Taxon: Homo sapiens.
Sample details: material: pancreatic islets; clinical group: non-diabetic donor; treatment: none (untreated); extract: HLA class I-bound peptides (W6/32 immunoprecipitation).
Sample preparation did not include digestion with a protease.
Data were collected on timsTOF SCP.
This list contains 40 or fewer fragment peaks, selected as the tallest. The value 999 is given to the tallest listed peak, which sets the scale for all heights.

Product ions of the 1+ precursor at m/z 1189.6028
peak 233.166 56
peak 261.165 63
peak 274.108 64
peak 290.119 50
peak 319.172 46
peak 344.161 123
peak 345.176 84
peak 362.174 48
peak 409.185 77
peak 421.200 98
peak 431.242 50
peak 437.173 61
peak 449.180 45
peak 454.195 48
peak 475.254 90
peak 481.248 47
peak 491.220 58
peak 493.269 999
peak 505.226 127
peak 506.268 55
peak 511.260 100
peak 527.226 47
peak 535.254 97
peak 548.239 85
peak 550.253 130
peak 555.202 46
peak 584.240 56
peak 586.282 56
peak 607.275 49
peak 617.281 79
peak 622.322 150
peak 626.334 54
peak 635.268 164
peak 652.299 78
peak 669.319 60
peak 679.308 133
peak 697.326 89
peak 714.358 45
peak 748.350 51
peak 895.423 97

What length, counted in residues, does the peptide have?
Number of residues: 10.

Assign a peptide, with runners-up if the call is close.
FLYSGEPTYL
Assignment confidence: secure, 99%
Other possibilities: none

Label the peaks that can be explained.
493.269 -> y4 | 622.322 -> y5 | 679.308 -> b6-H2O | 550.253 -> b5-H2O | 344.161 -> internal PTY-H2O | 511.260 -> b4 | 895.423 -> b8 | 475.254 -> y4-H2O | 697.326 -> b6 | 274.108 -> internal SGE | 261.165 -> b2 | 437.173 -> internal YSGE | 491.220 -> internal EPTY | 233.166 -> a2 | 748.350 -> y7-H2O | 362.174 -> internal PTY

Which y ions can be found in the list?
y4 and y5.

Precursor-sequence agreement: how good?
Calculation gives m/z 1189.5776, hence an error of +21.2 ppm.